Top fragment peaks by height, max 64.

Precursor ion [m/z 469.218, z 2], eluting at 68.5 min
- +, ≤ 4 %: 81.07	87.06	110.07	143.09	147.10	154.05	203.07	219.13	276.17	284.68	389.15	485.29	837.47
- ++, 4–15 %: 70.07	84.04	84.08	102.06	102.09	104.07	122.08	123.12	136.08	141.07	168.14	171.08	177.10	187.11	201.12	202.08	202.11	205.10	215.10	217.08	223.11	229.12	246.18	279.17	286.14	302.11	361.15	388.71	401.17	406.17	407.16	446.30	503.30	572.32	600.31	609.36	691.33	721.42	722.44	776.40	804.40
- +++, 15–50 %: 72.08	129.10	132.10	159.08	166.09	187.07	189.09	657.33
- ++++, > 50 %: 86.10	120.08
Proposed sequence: GEVDISNGF, 0.98
PTMs: none
Chemical formula: C40H60N10O16
Monoisotopic mass: 936.4189 Da
Intensity explained: 52%
Backbone bonds with an ion: 5 of 8
Protein match: Ubiquitin carboxyl-terminal hydrolase 16 (USP16, Q9Y5T5)
Location: 568-576
Observed mass: 936.421 Da
Residues whose order the peaks leave open: G1-E2, I5-N7
Fragment annotation: 166.09 y1; 223.11 y2; 187.07 b2; 286.14 b3; 401.17 b4; 205.10 y2-H2O; 406.17 y4-H2O; 407.16 y4-NH3; 159.08 a2; 187.11 internal VD-CO; 201.12 internal IS; 202.08 internal SN; 215.10 internal VD; 229.12 internal EV; 72.08 immonium V; 84.04 immonium E-H2O; 86.10 immonium L/I; 87.06 immonium N; 102.06 immonium E; 120.08 immonium F

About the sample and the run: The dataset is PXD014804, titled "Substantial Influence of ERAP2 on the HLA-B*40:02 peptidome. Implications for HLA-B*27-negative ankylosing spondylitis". The biological material was derived from Homo sapiens. The sample: strain: HMy2.C1R transfected with HLA-B*40:02; material: B lymphoblastoid cells; extract: HLA class I-bound peptides (W6/32 immunoaffinity, acid elution). Protease digestion: not performed. The mass spectrometer used was Q Exactive, with HCD as the fragmentation method.